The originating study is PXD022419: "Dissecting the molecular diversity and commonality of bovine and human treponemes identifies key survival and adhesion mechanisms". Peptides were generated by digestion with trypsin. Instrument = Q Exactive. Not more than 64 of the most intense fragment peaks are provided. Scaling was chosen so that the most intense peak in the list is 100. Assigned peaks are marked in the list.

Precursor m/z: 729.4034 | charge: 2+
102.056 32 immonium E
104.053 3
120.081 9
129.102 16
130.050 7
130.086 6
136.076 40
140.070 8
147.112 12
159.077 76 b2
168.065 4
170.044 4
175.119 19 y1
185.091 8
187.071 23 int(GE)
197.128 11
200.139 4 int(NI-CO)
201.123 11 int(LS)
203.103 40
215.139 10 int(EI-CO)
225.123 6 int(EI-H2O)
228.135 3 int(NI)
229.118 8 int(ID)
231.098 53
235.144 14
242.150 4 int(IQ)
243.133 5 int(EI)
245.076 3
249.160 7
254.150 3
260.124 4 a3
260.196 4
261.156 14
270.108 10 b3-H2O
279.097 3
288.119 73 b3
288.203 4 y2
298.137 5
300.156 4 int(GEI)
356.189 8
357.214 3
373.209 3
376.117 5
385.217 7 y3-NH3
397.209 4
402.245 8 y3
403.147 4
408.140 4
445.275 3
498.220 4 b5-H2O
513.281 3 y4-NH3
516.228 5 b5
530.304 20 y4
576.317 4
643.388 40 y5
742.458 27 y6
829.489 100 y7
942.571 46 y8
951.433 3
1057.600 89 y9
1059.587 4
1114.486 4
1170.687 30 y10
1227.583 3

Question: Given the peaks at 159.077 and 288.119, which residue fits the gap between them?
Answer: Measured gap 129.042 versus residue mass 129.043: a match to glutamate (E).

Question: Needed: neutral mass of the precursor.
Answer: That works out to 1456.792 Da: (m/z − 1.00728) × 2.

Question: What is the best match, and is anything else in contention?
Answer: TGEIDLSVIQNIR (99%)
Likely co-fragmented peptide: TEIYDEMMANLK (2+), giving y1 147.112, b2 231.098, y2 260.196, y4 445.275, y5 576.317, y8 951.433, y9 1114.486, y10 1227.583